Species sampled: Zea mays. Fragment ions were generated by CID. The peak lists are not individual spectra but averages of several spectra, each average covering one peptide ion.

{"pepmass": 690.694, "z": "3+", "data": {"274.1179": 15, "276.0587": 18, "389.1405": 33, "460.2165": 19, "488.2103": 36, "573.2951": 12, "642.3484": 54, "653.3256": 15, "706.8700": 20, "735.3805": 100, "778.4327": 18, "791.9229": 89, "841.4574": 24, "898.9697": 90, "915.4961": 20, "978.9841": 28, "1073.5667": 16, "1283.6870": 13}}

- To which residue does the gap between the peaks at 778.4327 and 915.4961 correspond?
  The step is 137.0634; histidine (H) has residue mass 137.0589 and matches it.

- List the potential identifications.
  - LC[+57.0215]DVLGEPLSAHYQNILK [99%]

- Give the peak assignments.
  274.1179 = b2, 276.0587 = C[+57.0215]D internal, 389.1405 = b3, 460.2165 = a4, 488.2103 = b4, 642.3484 = y11++, 706.8700 = y12++, 735.3805 = y13++, 778.4327 = y6, 791.9229 = y14++, 841.4574 = y15++, 898.9697 = y16++, 915.4961 = y7, 978.9841 = y17++, 1073.5667 = y9, 1283.6870 = y11

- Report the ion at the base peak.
  You are looking at y13++ at m/z 735.3805, which corresponds to the last 13 residues (GEPLSAHYQNILK), charge 2+.